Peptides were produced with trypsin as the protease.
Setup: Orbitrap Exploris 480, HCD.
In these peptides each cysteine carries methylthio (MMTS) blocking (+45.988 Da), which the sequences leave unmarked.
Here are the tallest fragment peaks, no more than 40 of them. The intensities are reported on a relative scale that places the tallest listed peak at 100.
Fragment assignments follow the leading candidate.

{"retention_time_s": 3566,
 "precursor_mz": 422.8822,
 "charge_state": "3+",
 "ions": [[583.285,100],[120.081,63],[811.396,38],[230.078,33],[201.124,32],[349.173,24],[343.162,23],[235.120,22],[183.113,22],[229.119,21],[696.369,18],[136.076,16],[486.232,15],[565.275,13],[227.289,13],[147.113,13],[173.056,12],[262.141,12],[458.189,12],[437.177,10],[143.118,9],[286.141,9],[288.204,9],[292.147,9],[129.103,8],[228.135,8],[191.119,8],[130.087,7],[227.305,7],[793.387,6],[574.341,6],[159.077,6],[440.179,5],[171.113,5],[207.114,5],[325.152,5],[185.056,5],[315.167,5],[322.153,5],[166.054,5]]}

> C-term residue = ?
The residue is lysine (K).

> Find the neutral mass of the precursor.
The calculation (m/z − 1.00728) × 3 returns 1265.625 Da.

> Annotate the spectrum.
147.11 is y1 +K, 262.14 is y2 +D, 349.17 is y3 +S, 486.23 is y4 +H, 583.29 is y5 +P, 292.15 is y5++, 696.37 is y6 +I, 811.40 is y7 +D, 229.12 is b2 +LD, 286.14 is b3 +G, 343.16 is b4 +G, 129.10 is y1-H2O, 130.09 is y1-NH3, 565.28 is y5-H2O, 793.39 is y7-H2O, 325.15 is b4-H2O, 201.12 is a2, 315.17 is a4, 143.12 is internal-GL-CO, 171.11 is internal-GL, 173.06 is internal-DG, 228.14 is internal-GGL, 230.08 is internal-DGG, 235.12 is internal-PH, 322.15 is internal-PHS, 437.18 is internal-PHSD

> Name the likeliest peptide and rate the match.
1. LDGGLDIPHSDK 0.99

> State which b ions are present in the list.
b2, b3 and b4.

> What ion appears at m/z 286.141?
What appears at m/z 286.141 is b3, namely the first 3 residues (LDG), charge 1+.

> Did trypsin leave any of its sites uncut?
Missed sites: 0.